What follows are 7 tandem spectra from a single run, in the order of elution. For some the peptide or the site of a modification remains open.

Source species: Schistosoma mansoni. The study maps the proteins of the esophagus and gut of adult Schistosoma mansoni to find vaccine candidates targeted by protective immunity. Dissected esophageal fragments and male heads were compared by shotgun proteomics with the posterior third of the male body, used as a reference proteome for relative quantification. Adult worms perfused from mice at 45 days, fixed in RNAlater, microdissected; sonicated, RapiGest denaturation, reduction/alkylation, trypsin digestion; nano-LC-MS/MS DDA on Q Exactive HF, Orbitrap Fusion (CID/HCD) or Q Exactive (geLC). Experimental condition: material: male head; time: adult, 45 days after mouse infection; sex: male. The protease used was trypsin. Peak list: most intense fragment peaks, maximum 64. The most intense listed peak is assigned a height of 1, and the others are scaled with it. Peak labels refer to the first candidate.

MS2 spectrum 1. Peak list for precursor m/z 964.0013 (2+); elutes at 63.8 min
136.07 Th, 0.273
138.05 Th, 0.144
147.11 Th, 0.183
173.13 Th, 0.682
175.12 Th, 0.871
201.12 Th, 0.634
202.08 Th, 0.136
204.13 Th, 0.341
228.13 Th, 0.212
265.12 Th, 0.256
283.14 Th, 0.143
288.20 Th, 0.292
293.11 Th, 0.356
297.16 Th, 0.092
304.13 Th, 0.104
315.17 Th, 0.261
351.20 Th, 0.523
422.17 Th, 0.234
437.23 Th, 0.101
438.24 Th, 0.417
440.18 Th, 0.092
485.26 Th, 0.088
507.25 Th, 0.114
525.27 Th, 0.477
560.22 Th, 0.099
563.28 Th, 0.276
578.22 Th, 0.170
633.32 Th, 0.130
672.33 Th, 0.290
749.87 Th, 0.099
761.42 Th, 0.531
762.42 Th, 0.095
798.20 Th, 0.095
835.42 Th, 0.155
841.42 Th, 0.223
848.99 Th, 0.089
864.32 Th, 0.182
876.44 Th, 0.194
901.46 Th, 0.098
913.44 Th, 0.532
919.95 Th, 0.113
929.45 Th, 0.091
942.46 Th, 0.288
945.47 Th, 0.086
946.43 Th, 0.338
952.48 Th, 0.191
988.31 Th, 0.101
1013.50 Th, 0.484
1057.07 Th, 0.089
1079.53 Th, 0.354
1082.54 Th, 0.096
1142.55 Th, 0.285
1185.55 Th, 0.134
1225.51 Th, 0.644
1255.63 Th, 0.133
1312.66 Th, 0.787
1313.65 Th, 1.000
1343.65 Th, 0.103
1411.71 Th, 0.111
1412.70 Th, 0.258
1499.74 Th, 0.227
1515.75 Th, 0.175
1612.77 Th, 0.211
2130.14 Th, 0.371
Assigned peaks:
147.11 → y1 +K
761.42 → y6
876.44 → y7 +D
1013.50 → y8 +H
507.25 → y8++
1142.55 → y9 +E
1255.63 → y10 +I
1312.66 → y11 +G
1411.71 → y12 +V
749.87 → y13++ +S
1612.77 → y14 +N
201.12 → b2 +TV
173.13 → a2
297.16 → int LNS-H2O
315.17 → int LNS
1412.70 → y12 13C
Match: TVLNSVGIEHDSERLEK isolated at M+1 (0.99)
Chemical formula: C81H136N24O30 | Matched intensity: 30% | Bond coverage: 11 of 16 | Neutral mass: 1925.988 Da (M+1 peak)

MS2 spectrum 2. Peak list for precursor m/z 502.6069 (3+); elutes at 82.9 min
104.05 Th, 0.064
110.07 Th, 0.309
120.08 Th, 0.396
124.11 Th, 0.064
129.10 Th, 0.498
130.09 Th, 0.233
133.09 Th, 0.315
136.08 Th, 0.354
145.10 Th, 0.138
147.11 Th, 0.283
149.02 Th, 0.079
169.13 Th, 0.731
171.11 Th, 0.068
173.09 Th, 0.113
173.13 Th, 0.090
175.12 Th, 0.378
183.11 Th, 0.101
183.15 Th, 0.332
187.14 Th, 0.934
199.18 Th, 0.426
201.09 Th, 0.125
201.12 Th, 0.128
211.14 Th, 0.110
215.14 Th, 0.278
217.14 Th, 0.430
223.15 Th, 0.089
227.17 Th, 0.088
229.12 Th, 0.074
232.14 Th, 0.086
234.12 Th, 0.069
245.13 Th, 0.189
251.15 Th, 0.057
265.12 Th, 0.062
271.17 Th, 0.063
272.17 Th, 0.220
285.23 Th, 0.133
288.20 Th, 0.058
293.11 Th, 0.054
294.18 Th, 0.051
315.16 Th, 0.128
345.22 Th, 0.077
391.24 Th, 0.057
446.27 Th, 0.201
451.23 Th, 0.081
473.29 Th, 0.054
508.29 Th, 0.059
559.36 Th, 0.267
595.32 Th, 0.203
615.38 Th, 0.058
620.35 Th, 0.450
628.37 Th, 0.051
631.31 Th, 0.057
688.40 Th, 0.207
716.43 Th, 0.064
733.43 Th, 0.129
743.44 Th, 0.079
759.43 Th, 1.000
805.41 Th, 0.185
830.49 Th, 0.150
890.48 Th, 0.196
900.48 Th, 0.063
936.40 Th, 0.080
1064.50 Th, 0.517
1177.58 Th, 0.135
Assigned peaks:
147.11 → y1 +K
294.18 → y2 +F
391.24 → y3 +P
805.41 → y6 +ERE
1064.50 → y9 +GSD
1177.58 → y10 +I
215.14 → b2 +TL
129.10 → y1-H2O
130.09 → y1-NH3
187.14 → a2
120.08 → immonium F
Match: TLLIGSDEREPFK isolated at M+1 (0.99)
Chemical formula: C67H109N17O22 | Matched intensity: 28% | Bond coverage: 7 of 12 | Neutral mass: 1504.799 Da (M+1 peak)

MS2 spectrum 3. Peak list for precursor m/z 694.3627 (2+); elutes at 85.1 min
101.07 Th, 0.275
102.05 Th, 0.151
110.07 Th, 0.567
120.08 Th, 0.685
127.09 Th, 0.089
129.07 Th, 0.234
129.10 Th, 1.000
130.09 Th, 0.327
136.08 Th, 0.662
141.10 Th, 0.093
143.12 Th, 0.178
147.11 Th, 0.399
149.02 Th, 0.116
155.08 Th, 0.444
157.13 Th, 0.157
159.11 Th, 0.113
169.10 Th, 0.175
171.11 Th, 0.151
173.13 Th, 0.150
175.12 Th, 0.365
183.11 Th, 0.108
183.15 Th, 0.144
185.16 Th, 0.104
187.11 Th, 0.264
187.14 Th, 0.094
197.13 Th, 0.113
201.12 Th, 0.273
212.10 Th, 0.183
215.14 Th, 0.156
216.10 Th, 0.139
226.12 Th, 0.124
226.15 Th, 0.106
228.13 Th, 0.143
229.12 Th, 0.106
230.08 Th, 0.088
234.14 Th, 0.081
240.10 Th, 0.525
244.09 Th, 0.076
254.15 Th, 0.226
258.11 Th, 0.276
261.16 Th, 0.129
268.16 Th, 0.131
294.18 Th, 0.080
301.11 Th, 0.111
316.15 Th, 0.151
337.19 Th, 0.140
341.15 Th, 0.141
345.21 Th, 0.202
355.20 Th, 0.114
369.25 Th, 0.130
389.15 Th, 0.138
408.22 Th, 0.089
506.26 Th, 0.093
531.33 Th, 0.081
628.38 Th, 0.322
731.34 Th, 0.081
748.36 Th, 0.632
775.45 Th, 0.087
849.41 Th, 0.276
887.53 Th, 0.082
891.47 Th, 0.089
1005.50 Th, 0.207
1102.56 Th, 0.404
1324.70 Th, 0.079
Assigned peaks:
147.11 → y1 +K
261.16 → y2 +N
408.22 → y3 +F
748.36 → y6 +PNE
849.41 → y7 +T
1005.50 → y9 +GV
1102.56 → y10 +P
187.11 → b2 +VS
129.10 → y1-H2O
130.09 → y1-NH3
731.34 → y6-NH3
169.10 → b2-H2O
268.16 → b3-H2O
159.11 → a2
254.15 → int VPG
341.15 → int PNE
355.20 → int PGVT
102.05 → immonium E
120.08 → immonium F
Match: VSVPGVTPNEFNK (0.99)
Chemical formula: C62H98N16O20 | Matched intensity: 41% | Bond coverage: 8 of 12 | Neutral mass: 1386.711 Da

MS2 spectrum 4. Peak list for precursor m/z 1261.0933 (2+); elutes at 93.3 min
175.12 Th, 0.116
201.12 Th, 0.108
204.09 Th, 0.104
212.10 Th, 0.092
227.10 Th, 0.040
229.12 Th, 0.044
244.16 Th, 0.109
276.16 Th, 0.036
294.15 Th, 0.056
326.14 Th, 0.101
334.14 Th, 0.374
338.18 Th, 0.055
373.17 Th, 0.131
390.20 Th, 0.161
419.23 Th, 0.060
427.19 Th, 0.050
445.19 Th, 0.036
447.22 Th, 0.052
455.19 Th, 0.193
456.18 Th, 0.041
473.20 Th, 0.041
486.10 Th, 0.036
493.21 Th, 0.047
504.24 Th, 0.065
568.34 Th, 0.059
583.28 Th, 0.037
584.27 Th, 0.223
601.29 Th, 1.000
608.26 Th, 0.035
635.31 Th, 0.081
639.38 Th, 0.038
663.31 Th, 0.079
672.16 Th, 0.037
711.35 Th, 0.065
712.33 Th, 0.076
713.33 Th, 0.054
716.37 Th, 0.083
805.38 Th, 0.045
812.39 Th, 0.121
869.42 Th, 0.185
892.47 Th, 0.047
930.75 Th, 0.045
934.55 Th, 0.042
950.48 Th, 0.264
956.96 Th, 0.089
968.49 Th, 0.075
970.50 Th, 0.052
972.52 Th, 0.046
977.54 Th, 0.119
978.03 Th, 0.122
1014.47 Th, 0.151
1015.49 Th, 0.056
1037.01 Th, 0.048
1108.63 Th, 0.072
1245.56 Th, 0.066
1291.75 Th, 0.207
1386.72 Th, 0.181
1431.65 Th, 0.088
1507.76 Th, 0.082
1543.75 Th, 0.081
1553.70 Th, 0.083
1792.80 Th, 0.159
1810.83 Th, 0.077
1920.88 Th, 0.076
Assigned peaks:
276.16 → y2 +EK
390.20 → y3 +N
504.24 → y4 +N
601.29 → y5 +P
334.14 → b3 +FAD
447.22 → b4 +I
812.39 → b7 +LDH
869.42 → b8 +G
968.49 → b9 +V
373.17 → y3-NH3
583.28 → y5-H2O
584.27 → y5-NH3
711.35 → y6-H2O
712.33 → y6-NH3
950.48 → b9-H2O
419.23 → a4
201.12 → int VT
212.10 → int PN
229.12 → int DI
326.14 → int PNN
455.19 → int PNNE
473.20 → int TNEQ
Match: FADILDHGVTNEQSTYQPNNEK isolated at M+1 (0.50); FADILDHGVTNEQ(deam)STYQPNNEK (0.20); FADILDHGVTN(deam)EQSTYQPNNEK (0.20)
Neutral mass: 2520.172 Da (M+1 peak)

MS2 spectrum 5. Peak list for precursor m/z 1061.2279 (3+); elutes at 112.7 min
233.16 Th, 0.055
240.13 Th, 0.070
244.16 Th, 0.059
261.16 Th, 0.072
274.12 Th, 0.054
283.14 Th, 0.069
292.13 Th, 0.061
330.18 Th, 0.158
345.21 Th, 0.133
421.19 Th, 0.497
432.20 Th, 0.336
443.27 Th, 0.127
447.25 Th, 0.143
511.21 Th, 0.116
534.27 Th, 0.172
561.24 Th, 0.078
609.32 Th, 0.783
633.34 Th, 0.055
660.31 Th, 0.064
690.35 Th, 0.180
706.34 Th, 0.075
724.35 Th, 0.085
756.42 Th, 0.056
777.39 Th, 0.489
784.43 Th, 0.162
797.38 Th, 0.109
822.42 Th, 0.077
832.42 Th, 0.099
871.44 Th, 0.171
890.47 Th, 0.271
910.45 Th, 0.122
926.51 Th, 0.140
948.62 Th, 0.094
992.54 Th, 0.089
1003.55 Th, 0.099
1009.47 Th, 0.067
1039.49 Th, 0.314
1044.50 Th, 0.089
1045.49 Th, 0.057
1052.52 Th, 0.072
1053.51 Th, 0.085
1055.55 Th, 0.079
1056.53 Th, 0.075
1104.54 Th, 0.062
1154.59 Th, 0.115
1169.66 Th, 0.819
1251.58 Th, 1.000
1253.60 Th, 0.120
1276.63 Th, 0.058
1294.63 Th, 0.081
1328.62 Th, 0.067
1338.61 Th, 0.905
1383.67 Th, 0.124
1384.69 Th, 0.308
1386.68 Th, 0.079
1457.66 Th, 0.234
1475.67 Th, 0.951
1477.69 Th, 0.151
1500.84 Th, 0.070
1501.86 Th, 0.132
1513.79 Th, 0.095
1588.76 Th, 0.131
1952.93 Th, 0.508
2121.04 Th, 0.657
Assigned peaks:
345.21 → y3 +PTK
822.42 → y7
992.54 → y9 +GI
1500.84 → y14
1056.53 → b11
1294.63 → b13 +HT
283.14 → b4-H2O
1039.49 → b11-NH3
1276.63 → b13-H2O
Match: GAATEKPSSNLHTIGSQPIVQAGIYSLNPTK isolated at M+2 (0.55)
Neutral mass: 3180.662 Da (M+2 peak)

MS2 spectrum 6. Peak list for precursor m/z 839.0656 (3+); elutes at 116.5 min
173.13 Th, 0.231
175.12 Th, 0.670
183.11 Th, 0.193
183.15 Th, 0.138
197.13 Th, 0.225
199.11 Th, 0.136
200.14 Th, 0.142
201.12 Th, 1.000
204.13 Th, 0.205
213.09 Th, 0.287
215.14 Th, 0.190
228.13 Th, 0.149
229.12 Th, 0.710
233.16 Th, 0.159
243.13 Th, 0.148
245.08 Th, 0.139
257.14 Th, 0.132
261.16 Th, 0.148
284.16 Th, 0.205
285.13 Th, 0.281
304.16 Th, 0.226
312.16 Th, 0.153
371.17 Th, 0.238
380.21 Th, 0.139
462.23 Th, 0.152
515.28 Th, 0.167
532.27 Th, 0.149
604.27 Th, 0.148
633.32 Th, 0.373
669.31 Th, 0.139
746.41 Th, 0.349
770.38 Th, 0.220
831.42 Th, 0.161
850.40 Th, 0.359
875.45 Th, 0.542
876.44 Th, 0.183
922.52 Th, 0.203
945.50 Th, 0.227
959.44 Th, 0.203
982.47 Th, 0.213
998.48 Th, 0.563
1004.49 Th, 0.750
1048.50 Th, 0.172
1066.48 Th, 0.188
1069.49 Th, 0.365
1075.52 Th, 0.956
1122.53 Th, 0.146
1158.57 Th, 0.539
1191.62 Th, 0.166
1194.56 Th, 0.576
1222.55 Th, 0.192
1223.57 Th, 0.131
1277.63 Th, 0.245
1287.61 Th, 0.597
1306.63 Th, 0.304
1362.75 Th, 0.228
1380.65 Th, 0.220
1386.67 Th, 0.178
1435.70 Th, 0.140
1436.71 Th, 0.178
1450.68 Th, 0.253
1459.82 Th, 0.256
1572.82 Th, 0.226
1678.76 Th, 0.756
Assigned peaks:
204.13 → y2 +GK
1194.56 → y10
285.13 → b2 +HF
850.40 → b7
604.27 → b10++ +LED
380.21 → b3-H2O
257.14 → a2
Match: HFLEAHDLEDISEERFNEVGK isolated at M+1 (0.40)
Neutral mass: 2514.175 Da (M+1 peak)

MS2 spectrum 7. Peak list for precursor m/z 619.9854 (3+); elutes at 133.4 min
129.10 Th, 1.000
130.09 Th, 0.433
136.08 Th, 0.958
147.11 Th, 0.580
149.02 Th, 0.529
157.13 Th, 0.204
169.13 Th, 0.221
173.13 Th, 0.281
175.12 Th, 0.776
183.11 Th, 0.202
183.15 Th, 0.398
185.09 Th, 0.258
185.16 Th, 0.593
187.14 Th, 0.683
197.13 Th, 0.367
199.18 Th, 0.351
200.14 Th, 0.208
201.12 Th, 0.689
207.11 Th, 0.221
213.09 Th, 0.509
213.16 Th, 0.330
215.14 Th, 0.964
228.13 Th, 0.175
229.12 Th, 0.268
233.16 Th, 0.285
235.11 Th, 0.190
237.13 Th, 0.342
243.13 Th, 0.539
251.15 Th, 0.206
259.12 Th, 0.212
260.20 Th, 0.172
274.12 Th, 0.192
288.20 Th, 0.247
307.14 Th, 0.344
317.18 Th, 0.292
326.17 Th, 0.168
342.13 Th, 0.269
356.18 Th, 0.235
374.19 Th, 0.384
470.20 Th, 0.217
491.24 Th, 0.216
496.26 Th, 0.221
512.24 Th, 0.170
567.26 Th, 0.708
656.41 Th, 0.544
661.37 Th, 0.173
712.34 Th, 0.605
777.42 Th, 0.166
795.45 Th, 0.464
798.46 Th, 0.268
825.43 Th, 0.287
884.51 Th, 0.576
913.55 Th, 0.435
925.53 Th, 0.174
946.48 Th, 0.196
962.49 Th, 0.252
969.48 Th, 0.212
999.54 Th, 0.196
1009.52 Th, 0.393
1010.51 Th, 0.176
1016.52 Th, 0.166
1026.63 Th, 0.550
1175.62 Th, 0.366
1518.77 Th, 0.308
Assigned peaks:
175.12 → y1 +R
712.34 → y5
825.43 → y6 +I
962.49 → y7 +H
274.12 → b2-H2O
136.08 → immonium Y
Match: QYLFLETHIC(cam)TIYR isolated at M+1 (0.75)
Neutral mass: 1856.934 Da (M+1 peak)